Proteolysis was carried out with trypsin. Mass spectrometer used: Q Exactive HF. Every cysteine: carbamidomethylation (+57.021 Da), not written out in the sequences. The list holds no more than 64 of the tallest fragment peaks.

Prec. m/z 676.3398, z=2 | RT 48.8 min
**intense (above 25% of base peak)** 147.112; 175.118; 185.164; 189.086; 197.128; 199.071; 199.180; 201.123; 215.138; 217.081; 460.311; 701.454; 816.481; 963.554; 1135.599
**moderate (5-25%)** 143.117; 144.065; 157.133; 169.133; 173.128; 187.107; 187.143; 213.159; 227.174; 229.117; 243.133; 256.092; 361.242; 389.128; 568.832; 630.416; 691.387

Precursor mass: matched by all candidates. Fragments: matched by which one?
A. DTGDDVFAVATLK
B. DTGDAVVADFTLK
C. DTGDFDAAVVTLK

The peptide is DTGDFDAAVVTLK (C). The number of matched b and y ions is 6 for A, 6 for B and 10 for C.

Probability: 0.99
What each peak is: 217.081 -> b2, 189.086 -> a2, 816.481 -> y8, 1135.599 -> y11, 201.123 -> int VT, 215.138 -> int TL, 963.554 -> y9, 147.112 -> y1, 701.454 -> y7, 199.071 -> b2-H2O, 197.128 -> int TL-H2O, 460.311 -> y4, 361.242 -> y3, 173.128 -> int VT-CO, 256.092 -> b3-H2O, 389.128 -> b4, 630.416 -> y6, 187.143 -> int TL-CO